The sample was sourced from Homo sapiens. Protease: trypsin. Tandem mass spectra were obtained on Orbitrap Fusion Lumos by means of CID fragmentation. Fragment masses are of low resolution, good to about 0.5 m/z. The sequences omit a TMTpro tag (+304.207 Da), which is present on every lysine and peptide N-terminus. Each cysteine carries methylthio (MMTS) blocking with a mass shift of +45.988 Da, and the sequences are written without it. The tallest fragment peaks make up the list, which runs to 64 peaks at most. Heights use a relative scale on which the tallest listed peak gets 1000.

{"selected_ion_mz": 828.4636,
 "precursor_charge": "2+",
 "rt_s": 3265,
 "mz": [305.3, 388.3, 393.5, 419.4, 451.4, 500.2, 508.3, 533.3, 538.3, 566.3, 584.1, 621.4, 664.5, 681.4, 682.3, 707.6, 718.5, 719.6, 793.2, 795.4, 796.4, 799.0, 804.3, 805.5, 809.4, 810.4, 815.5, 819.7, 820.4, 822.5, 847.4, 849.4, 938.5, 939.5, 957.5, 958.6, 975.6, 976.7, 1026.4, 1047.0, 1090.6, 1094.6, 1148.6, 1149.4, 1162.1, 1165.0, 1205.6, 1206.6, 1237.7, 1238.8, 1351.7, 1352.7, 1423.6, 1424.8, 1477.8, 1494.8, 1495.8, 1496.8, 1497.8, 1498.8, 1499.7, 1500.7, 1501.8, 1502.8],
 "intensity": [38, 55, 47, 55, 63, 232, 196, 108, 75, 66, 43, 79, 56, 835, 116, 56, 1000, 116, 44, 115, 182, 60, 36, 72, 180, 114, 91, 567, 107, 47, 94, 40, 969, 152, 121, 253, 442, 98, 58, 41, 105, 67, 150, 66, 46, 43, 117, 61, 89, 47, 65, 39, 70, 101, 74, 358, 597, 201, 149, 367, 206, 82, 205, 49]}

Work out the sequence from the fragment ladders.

The precursor at m/z 828.4636, charge 2+, has a neutral mass of 1654.913 Da.

Starting from water plus a proton (19.018), the y series reads from the C-terminus:
y1 451.4: +432.4 = K(+304.21)
y2 508.3: +56.9 = G
y3 621.4: +113.1 = L/I
y4 718.5: +97.1 = P
y5 847.4: +128.9 = E
y6 975.6: +128.2 = Q
y7 1090.6: +115.0 = D
y8 1237.7: +147.1 = F
Beyond the last y ion, up to the whole peptide (MH+): 418.2 = N with the terminal +304.21

Start at 1.007 (a proton) and follow the b series from the N-terminus:
b1 419.4: +418.4 = N with the terminal +304.21
b2 566.3: +146.9 = F
b3 681.4: +115.1 = D
b4 809.4: +128.0 = Q
b5 938.5: +129.1 = E
b7 1148.6: +210.1 = a gap that fits L/I + P (order open)
b8 1205.6: +57.0 = G
From the final b ion to the whole peptide (MH+ minus water): 432.3 = K(+304.21)

So the match is NFDQEPLGK, and its mass works out to 1654.918 Da. These steps cannot tell L from I.

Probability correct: 0.99
Peak annotations: 419.4 = b1, 451.4 = y1, 508.3 = y2, 538.3 = a2, 566.3 = b2, 621.4 = y3, 681.4 = b3, 682.3 = b3 M+1, 718.5 = y4, 719.6 = y4 M+1, 809.4 = b4, 810.4 = b4 M+1, 819.7 = p-H2O 2+, 847.4 = y5, 938.5 = b5, 939.5 = b5 M+1, 957.5 = y6-H2O, 958.6 = y6-NH3, 975.6 = y6, 976.7 = y6 M+1, 1090.6 = y7, 1148.6 = b7, 1149.4 = b7 M+1, 1205.6 = b8, 1206.6 = b8 M+1, 1237.7 = y8, 1238.8 = y8 M+1